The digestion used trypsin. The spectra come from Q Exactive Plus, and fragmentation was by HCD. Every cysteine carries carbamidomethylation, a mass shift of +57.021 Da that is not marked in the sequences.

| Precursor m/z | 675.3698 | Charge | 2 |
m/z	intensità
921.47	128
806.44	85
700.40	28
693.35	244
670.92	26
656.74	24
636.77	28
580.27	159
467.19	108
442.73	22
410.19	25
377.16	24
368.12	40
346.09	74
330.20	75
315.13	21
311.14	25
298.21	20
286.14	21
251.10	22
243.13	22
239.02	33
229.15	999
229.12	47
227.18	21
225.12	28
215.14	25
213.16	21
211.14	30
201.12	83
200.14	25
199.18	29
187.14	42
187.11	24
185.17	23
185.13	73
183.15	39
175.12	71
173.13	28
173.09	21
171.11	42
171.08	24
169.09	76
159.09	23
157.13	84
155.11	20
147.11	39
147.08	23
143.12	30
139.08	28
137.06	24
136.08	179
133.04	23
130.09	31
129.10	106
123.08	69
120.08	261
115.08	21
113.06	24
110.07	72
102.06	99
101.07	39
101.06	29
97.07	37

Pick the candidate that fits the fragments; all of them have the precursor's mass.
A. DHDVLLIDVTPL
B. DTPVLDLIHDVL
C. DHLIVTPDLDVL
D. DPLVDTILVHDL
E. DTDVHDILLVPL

A. Matched b and y ions by option: 8 for A, 0 for B, 0 for C, 0 for D and 1 for E.

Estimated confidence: confident, 99%
Ion assignments: 110.07 immonium H, 173.13 internal-VT-CO, 185.17 internal-VL-CO, 199.18 internal-LL-CO, 201.12 internal-VT, 211.14 y2-H2O, 213.16 internal-VL, 227.18 internal-LL, 229.12 internal-ID, 229.15 y2, 330.20 y3, 368.12 b3, 467.19 b4, 580.27 b5, 693.35 b6, 806.44 b7, 921.47 b8